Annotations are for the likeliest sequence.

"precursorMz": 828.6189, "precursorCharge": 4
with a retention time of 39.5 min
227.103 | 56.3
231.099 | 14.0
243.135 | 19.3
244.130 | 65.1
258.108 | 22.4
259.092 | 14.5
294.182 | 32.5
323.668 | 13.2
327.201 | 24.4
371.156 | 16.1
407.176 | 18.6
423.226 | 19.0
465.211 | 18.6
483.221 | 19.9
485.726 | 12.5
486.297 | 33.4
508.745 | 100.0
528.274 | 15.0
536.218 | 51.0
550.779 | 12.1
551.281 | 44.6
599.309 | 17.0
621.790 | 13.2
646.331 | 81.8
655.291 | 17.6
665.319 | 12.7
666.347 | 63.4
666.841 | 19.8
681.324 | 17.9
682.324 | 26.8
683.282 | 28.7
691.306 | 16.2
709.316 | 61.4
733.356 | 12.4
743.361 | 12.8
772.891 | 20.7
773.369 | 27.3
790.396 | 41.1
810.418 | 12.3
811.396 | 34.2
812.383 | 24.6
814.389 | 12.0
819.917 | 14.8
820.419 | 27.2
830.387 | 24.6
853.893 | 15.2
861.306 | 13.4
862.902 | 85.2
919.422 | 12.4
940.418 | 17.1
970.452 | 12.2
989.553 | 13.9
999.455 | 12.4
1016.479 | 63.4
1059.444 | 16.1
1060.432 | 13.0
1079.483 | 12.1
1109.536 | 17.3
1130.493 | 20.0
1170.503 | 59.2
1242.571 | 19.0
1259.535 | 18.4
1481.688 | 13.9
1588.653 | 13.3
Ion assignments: y2 (244.130), y6 (646.331), y6^2 (323.668), y7 (733.356), y8 (790.396), y9 (919.422), y10 (1016.479), y10^2 (508.745), y12 (1242.571), y12^2 (621.790), y13^2 (665.319), y18^2 (862.902), b2 (243.135), b5 (528.274), b6 (599.309), b10 (1059.444), b11 (1130.493), b12 (1259.535), y2-NH3 (227.103), y8-NH3 (773.369), y10-NH3 (999.455), y18-H2O^2 (853.893), internal EE-CO (231.099), internal EE (259.092), internal PEGS (371.156), internal PGSGPS (483.221)
Best candidate: LEEGVASDEEAEEAQPGSGPSPEPEGSPPAHPQ
Reliability: 0.90
Backbone bonds with an ion: 15 of 32
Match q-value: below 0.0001
From protein: Myosin-14 (MYH14, Q7Z406)
Position in protein: 1963-1995
Taxon: Homo sapiens

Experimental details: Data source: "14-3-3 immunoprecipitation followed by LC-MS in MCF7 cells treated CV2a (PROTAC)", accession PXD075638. Organism: Homo sapiens. The study tests whether a molecular glue-based PROTAC (CV2a), linking a 14-3-3/ERα stabilizer to a VHL ligand, stabilizes the 14-3-3/ERα complex in cells. MCF7 cells were treated with vehicle (DMSO) or 10 µM CV2a for 6 or 24 h, and endogenous 14-3-3 was immunoprecipitated and its interactors were profiled by label-free LC-MS/MS. Pan-14-3-3 antibody immunoprecipitation from 1 mg lysate on protein A/G magnetic beads, on-bead trypsin digestion, C18 desalting; nanoLC C18 50 cm, 68 min gradient, Orbitrap Exploris 480, DDA HCD positive mode. The sample: strain: MCF7; material: cells; extract: pan-14-3-3 immunoprecipitation. Digestion was done with trypsin. Mass spectrometer Orbitrap Exploris 480, fragmentation HCD.